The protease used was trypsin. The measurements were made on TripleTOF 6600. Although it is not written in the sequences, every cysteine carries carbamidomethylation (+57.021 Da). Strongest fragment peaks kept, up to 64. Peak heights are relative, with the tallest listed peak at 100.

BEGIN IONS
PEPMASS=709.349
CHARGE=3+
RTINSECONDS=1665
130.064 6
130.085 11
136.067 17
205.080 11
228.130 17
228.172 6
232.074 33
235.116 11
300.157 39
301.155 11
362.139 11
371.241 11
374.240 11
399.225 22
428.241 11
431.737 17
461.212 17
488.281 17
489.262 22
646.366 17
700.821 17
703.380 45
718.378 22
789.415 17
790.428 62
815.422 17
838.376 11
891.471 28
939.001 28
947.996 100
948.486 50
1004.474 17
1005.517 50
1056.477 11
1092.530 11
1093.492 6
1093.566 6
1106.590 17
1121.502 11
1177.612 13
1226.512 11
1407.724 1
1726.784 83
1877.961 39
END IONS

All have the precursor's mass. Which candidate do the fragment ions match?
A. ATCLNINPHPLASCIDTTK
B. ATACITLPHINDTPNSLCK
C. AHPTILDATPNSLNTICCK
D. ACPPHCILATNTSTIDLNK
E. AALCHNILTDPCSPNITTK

Answer: D

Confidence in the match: 99%
Labelled peaks:
374.24,y3
489.26,y4
790.43,y7
891.47,y8
1005.52,y9
1106.59,y10
1177.61,y11
948.00,y17^2
232.07,b2
362.14,b6^2
1121.50,b10
130.09,y1-17
1877.96,y17-17
939.00,y17-18^2